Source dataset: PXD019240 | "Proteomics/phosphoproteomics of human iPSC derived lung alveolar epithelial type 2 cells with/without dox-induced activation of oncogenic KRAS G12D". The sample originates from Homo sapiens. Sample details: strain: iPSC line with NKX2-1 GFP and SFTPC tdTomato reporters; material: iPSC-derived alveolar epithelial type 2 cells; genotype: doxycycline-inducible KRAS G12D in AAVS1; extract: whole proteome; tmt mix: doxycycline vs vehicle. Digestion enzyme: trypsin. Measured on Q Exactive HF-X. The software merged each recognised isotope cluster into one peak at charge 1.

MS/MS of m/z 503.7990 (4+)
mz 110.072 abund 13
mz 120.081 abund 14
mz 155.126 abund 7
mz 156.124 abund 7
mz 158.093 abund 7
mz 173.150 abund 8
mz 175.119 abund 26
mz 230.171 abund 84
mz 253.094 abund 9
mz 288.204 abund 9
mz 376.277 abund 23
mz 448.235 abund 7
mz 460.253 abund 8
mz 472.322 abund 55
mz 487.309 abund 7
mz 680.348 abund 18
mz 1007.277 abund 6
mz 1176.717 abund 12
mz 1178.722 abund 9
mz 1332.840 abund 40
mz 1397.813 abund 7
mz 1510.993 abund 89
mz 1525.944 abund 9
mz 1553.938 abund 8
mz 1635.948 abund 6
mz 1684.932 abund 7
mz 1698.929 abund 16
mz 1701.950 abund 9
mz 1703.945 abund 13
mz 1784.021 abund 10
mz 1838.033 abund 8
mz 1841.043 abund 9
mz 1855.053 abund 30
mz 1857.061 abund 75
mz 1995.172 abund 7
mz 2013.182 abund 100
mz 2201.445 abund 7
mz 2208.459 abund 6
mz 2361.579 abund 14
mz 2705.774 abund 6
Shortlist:
* [TMT6plex]-FSTDTK[TMT6plex]GK[TMT6plex]PTSR (highly likely)
Explained intensity: 25%; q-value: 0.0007; Taxon: Homo sapiens
Annotation:
120.081	imm. F
158.093	y1-NH3
175.119	y1
230.171	tag ion
460.253	y4
680.348	b4
1332.840	y8
1635.948	y11